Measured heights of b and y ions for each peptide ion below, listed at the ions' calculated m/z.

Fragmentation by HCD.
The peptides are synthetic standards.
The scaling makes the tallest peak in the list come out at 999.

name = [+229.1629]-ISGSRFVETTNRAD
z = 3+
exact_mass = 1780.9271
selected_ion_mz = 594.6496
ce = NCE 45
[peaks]
	677.321;999 = y_6
	343.254;970 = b_1
	806.364;852 = y_7
	365.724;749 = b_5 2+
	553.314;646 = b_8 2+
	487.308;632 = b_3
	430.286;573 = b_2
	905.432;470 = y_8
	574.340;455 = b_4
	576.274;455 = y_5
	711.383;455 = b_11 2+
	134.045;397 = y_1
	488.793;353 = b_7 2+
	1052.501;338 = y_9
	475.226;294 = y_4
	603.838;264 = b_9 2+
	205.082;250 = y_2
	439.258;235 = b_6 2+
	361.183;206 = y_3
	654.361;162 = b_10 2+

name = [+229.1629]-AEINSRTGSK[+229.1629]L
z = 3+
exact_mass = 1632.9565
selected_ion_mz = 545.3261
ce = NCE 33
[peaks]
	450.759;999 = b_6 2+
	633.413;949 = y_4
	602.864;899 = y_9 2+
	734.461;849 = y_5
	430.250;819 = b_2
	543.334;559 = b_3
	657.377;549 = b_4
	667.385;400 = y_10 2+
	576.392;320 = y_3
	301.207;270 = b_1
	501.283;240 = b_7 2+
	744.409;200 = b_5
	489.301;180 = y_7 2+
	445.785;100 = y_6 2+
	529.793;90 = b_8 2+
	132.102;70 = y_1
	367.734;70 = y_5 2+

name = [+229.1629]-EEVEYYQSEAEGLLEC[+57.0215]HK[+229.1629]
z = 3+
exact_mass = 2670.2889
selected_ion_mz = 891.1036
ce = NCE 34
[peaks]
	879.430;999 = b_5
	716.366;629 = b_4
	376.276;589 = y_1
	802.408;529 = y_4
	915.492;490 = y_5
	1042.493;460 = b_6
	513.335;430 = y_2
	1170.552;350 = b_7
	1085.598;300 = y_7
	458.250;200 = y_5 2+
	543.302;200 = y_7 2+
	359.213;170 = b_1
	337.186;160 = y_3 2+
	587.324;150 = b_3
	488.255;140 = b_2
	1214.640;140 = y_8
	1257.584;140 = b_8
	257.171;120 = y_2 2+
	1028.576;120 = y_6
	401.708;110 = y_4 2+
	643.342;110 = y_9 2+
	1285.677;100 = y_9
	607.824;70 = y_8 2+
	1501.752;70 = y_11
	514.792;60 = y_6 2+
	1386.626;60 = b_9
	1586.706;60 = b_11
	1457.663;40 = b_10

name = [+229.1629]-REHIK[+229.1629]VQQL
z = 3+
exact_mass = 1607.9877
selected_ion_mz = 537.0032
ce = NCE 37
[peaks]
	561.861;999 = b_5 2+
	675.424;837 = b_7 2+
	326.690;540 = b_3 2+
	611.395;540 = b_6 2+
	260.160;405 = y_2
	652.373;405 = b_3
	258.161;378 = b_2 2+
	844.545;351 = y_5
	386.271;324 = b_1
	193.639;270 = b_1 2+
	132.102;243 = y_1
	515.314;216 = b_2
	547.848;216 = y_7 2+
	765.457;189 = b_4
	383.232;162 = b_4 2+
	487.287;162 = y_4
	739.454;162 = b_8 2+
	1094.688;135 = y_7
	479.318;108 = y_6 2+

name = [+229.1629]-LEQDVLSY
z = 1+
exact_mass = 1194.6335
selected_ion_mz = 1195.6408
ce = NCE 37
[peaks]
	715.382;999 = b_4
	472.297;210 = b_2
	343.254;160 = b_1
	814.451;130 = b_5
	600.355;90 = b_3
	927.535;40 = b_6
	1014.567;10 = b_7

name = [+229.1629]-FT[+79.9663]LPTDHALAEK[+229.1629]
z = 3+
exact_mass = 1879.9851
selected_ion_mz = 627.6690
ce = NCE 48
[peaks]
	376.276;999 = y_1
	576.355;799 = y_3
	377.239;649 = b_1
	505.318;509 = y_2
	689.440;430 = y_4
	760.477;180 = y_5
	558.253;100 = b_2
	984.464;70 = b_6
	561.265;20 = b_7 2+
	897.536;20 = y_6

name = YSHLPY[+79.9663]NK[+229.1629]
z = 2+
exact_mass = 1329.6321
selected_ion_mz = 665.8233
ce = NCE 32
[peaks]
	830.401;999 = y_4
	388.162;529 = b_3
	501.246;220 = b_4
	540.776;170 = y_6 2+
	943.485;150 = y_5
	415.704;100 = y_4 2+
	472.246;70 = y_5 2+
	376.276;50 = y_1
	490.319;40 = y_2
	584.292;40 = y_7 2+
	733.348;30 = y_3

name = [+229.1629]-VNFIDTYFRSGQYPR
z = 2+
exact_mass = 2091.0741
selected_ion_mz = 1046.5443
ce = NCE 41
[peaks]
	443.282;999 = b_2
	329.239;889 = b_1
	818.461;769 = b_5
	590.350;639 = b_3
	637.817;490 = y_10 2+
	272.172;450 = y_2
	175.119;410 = y_1
	707.347;350 = y_6
	703.434;210 = b_4
	919.509;200 = b_6
	620.315;180 = y_5
	435.235;140 = y_3
	1274.628;140 = y_10
	1082.572;120 = b_7
	432.228;40 = y_7 2+

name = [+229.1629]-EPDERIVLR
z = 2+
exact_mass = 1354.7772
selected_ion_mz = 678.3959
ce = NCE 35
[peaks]
	571.292;999 = b_3
	359.213;848 = b_1
	499.293;696 = y_8 2+
	175.119;605 = y_1
	785.499;494 = y_6
	393.253;474 = y_6 2+
	997.579;333 = y_8
	1181.673;323 = b_8
	591.340;192 = b_8 2+
	500.355;141 = y_4
	700.335;141 = b_4
	656.457;121 = y_5
	534.798;101 = b_7 2+
	428.722;81 = b_5 2+
	1068.589;71 = b_7
	288.203;61 = y_2
	387.271;50 = y_3
	856.436;50 = b_5
	328.732;40 = y_5 2+
	456.266;30 = b_2
	485.264;30 = b_6 2+
	969.520;20 = b_6
	450.767;10 = y_7 2+
	900.526;10 = y_7